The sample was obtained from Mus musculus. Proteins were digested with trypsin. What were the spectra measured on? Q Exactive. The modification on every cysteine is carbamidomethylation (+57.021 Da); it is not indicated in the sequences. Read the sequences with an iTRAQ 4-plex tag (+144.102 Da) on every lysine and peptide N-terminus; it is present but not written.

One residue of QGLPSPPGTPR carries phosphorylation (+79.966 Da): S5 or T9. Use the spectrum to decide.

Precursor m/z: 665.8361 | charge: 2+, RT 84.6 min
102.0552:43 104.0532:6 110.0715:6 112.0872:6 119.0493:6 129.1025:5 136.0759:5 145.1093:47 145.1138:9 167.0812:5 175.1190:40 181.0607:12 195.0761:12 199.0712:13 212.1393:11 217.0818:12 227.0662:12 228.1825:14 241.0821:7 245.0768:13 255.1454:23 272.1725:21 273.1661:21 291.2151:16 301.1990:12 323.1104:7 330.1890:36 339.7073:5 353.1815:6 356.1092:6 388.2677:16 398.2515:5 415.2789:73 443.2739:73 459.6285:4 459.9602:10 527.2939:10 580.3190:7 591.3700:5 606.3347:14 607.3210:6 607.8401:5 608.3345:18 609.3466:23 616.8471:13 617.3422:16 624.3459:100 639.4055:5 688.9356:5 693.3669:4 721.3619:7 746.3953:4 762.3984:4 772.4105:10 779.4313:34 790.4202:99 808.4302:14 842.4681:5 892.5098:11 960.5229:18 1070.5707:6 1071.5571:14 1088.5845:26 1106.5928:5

Answer: S5 (QGLPS[Phospho]PPGTPR). The site that agrees with y5+ at 527.2939 and y6+ at 624.3459 is S5 and not T9.

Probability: 99%
Fragment annotation: 175.12 is y1+ +R, 272.17 is y2+ +P, 527.29 is y5+ +PGT, 624.35 is y6+ +P, 273.17 is b1+ +Q, 330.19 is b2+ +G, 443.27 is b3+ +L, 255.15 is y2-NH3+, 606.33 is y6-H2O+, 607.32 is y6-NH3+, 693.37 is y7-H3PO4+, 790.42 is y8-H3PO4+, 960.52 is y10-H3PO4+, 609.35 is b5-H3PO4+, 415.28 is a3+, 616.85 is p-H3PO4++, 353.18 is internal-PPGT, 112.09 is Imm-R-NH3, 145.11 is cleaved tag